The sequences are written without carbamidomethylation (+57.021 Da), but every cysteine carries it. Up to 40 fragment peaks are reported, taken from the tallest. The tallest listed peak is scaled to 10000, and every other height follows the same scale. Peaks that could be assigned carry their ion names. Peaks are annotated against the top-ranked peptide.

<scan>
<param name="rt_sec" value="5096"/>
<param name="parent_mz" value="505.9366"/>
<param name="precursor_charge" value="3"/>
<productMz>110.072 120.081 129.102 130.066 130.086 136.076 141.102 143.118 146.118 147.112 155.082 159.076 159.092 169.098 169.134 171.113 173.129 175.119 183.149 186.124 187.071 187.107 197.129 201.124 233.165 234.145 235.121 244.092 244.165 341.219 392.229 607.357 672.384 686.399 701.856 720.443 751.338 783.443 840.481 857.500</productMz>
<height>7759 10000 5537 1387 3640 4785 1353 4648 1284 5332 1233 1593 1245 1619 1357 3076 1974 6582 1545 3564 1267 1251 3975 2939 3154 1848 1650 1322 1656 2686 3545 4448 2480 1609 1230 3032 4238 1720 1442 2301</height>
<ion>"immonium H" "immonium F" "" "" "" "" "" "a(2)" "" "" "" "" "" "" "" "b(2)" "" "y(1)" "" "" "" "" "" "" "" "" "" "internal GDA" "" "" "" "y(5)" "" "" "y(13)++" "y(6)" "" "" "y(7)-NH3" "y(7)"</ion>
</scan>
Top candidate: IGDASNTHIATFIR
P(correct): 90%
Calculated monoisotopic mass: 1514.7841 Da
Bond coverage: 6 of 13
Protein: BIG2 domain-containing protein (npp-12, P91495)
Residues: 1371-1384

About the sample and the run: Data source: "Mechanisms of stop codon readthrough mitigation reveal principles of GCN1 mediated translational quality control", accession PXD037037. The study covers Caenorhabditis elegans and Homo sapiens. Digest: trypsin. Spectra were recorded on Q Exactive HF using HCD fragmentation.